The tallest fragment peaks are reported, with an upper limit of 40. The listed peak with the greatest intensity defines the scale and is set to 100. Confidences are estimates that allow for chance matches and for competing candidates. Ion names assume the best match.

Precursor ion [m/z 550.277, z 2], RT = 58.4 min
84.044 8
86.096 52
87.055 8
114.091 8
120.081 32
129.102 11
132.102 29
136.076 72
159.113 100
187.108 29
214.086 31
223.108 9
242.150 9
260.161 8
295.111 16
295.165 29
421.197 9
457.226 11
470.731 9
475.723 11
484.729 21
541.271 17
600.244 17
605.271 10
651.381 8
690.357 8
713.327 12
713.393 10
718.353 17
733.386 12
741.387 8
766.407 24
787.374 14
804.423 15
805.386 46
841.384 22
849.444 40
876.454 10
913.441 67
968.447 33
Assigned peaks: 132.102 (y1 +L) | 295.165 (y2 +Y) | 651.381 (y5 +RLS) | 766.407 (y6 +D) | 913.441 (y7 +M(+15.99)) | 457.226 (y7^2) | 187.108 (b2 +SV) | 605.271 (b5 +M(+15.99)DR) | 718.353 (b6 +L) | 805.386 (b7 +S) | 968.447 (b8 +Y) | 484.729 (b8^2) | 114.091 (y1-18) | 849.444 (y7-64) | 741.387 (b7-64) | 787.374 (b7-18) | 475.723 (b8-18^2) | 159.113 (a2) | 690.357 (a6) | 541.271 (prec-18^2) | 86.096 (imm(L/I)) | 136.076 (imm(Y))
Suggested sequence: SVM(+15.99)DRLSYL (almost certain, 99%)
Theoretical neutral mass: 1098.5379 Da
Cleavages seen: 7 of 8
Protein match: Dual E2 ubiquitin-conjugating enzyme/E3 ubiquitin-protein ligase BIRC6 (BIRC6, Q9NR09)
Protein's organism: Homo sapiens
Measured neutral mass: 1098.539 Da

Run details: Taxonomy: Homo sapiens. The sample: run type: fraction series; strain: SK-N-MC expressing HLA-A*02:01; material: cells; health: Ewing sarcoma; treatment: interferon gamma; dose: 100 IU/mL; time: 24 h; extract: HLA class I peptides (bb7.2 immunoprecipitation); fraction: 4. No digest: the peptides were measured without adding a protease. Precursors were fragmented using HCD; instrument: Orbitrap Fusion.